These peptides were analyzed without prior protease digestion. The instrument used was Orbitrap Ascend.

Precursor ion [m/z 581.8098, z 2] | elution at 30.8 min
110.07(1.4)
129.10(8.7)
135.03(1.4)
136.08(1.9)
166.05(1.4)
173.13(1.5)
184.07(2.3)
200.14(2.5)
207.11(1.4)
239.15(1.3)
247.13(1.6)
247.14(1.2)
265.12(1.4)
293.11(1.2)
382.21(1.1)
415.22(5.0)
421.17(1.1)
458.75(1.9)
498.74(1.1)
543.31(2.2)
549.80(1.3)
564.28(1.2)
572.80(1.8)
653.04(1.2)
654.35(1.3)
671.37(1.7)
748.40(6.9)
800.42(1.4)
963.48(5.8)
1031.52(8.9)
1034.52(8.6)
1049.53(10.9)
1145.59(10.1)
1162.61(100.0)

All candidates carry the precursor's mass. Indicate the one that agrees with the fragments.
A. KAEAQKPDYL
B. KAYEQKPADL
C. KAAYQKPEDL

B, which is KAYEQKPADL.

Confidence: 99%
Peak identities: [(247.13, "y2"), (415.22, "y4"), (543.31, "y5"), (671.37, "y6"), (800.42, "y7"), (963.48, "y8"), (1034.52, "y9"), (200.14, "b2"), (748.40, "b6"), (458.75, "b8(2+)"), (1031.52, "b9"), (654.35, "y6-NH3"), (572.80, "precursor-H2O(2+)"), (1162.61, "precursor"), (421.17, "int(YEQ)"), (136.08, "imm Y")]